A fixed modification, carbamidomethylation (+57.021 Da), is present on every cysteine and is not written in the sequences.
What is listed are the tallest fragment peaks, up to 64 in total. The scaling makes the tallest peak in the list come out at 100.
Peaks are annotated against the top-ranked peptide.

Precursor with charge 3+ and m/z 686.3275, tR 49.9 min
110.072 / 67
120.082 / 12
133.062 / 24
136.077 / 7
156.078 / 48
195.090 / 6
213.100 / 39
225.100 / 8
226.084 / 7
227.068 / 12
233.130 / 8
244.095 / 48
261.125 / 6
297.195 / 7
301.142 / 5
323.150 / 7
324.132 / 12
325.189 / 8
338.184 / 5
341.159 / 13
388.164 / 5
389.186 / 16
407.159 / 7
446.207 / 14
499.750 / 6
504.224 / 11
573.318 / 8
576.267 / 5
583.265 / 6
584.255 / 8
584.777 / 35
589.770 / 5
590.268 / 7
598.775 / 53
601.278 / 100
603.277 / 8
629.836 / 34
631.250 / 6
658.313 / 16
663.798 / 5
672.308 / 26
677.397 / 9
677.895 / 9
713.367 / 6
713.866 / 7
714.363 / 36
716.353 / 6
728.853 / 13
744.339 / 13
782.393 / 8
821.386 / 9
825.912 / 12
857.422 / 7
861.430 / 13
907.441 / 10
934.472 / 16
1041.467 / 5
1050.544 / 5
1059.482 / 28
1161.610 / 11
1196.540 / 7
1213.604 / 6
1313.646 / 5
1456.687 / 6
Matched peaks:
* 110.072 = Imm-H
* 120.082 = Imm-F
* 136.077 = Imm-Y
* 156.078 = y1
* 195.090 = y2-H2O
* 213.100 = y2
* 225.100 = int(SH)
* 226.084 = b2-H2O
* 227.068 = b2-NH3
* 233.130 = int(PY-CO)
* 244.095 = b2
* 261.125 = int(PY)
* 301.142 = y5(2+)
* 323.150 = y3-H2O
* 324.132 = y3-NH3
* 338.184 = int(SHL)
* 341.159 = y3
* 388.164 = int(YSH)
* 389.186 = int(PYQ)
* 407.159 = b3
* 446.207 = int(PYQG)
* 499.750 = y8(2+)
* 504.224 = y4
* 584.255 = y5-NH3
* 589.770 = b10-H2O(2+)
* 590.268 = b10-NH3(2+)
* 598.775 = b10(2+)
* 601.278 = y5
* 631.250 = b5
* 663.798 = b11-NH3(2+)
* 672.308 = b11(2+)
* 713.866 = y12(2+)
* 714.363 = y6
* 728.853 = b12(2+)
* 744.339 = b6
* 782.393 = y13(2+)
* 825.912 = y14(2+)
* 857.422 = b7
* 861.430 = y7
* 907.441 = y15(2+)
* 1041.467 = b9-H2O
* 1059.482 = b9
* 1196.540 = b10
* 1313.646 = y11
* 1456.687 = b12
Ranked matches:
#1 DQYSHLLSDHFLPYQGH (confident, 99%)
Precursor error: +8.2 ppm
Bond coverage: 14 of 16
Protein: tRNA (guanine(10)-N(2))-methyltransferase TRMT11 (TRMT11, Q7Z4G4)
Protein positions: 423-439
Protein's organism: Homo sapiens
Order not shown by the fragments: D1-Q2, S8-D9

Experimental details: The sample derives from Homo sapiens. The spectra were recorded with HCD fragmentation.